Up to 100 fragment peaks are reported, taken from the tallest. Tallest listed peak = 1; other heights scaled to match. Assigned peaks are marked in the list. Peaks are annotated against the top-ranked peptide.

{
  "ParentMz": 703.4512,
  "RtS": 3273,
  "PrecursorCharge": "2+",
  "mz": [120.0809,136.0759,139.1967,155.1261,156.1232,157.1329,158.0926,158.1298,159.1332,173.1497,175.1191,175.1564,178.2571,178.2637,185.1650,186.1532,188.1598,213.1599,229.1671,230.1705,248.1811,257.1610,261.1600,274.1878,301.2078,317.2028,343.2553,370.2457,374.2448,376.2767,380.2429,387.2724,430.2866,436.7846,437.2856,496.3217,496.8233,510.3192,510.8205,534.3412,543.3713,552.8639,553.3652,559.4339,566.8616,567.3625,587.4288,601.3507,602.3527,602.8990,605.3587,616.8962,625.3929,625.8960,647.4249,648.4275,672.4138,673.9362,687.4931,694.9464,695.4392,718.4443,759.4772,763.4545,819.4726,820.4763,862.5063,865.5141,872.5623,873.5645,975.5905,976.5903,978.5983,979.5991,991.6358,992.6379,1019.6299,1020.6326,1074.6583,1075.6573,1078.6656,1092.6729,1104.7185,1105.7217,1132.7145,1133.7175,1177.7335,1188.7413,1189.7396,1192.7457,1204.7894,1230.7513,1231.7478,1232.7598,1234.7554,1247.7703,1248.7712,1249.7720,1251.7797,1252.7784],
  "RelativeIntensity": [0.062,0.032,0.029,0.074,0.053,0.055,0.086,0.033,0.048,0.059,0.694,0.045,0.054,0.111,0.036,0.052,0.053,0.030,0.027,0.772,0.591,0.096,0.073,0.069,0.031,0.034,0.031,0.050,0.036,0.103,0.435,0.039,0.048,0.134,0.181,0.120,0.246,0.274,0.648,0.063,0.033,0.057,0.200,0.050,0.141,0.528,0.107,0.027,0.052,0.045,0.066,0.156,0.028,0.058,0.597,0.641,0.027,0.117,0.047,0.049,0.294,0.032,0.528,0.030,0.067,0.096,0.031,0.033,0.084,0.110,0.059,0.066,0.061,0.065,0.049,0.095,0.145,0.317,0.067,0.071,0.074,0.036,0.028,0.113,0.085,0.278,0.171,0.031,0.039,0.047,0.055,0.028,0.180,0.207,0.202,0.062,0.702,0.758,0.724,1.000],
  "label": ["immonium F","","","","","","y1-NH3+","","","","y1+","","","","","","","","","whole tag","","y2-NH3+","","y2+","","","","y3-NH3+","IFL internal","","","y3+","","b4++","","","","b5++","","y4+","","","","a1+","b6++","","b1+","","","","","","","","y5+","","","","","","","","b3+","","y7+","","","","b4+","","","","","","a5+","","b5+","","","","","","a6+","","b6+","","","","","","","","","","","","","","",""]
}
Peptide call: (+229.16)-K(+229.16)GDIFLVR - confident
Modified residues: a TMT 6/10/11-plex tag on the N-terminus and a TMT 6/10/11-plex tag on K1
Mass error: +1.4 ppm
Matched intensity: 27%
Cleavages seen: 6 of 7

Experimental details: The sample was prepared from Cricetulus griseus. Conditions of this sample: tmt channels: CHO-K1-IgG cells, CHL-YN-IgG cells, lung tissue (triplicates); fraction: 24. The proteins underwent trypsin digestion. Peptides were fragmented with HCD and the spectra were recorded on Orbitrap Fusion Lumos.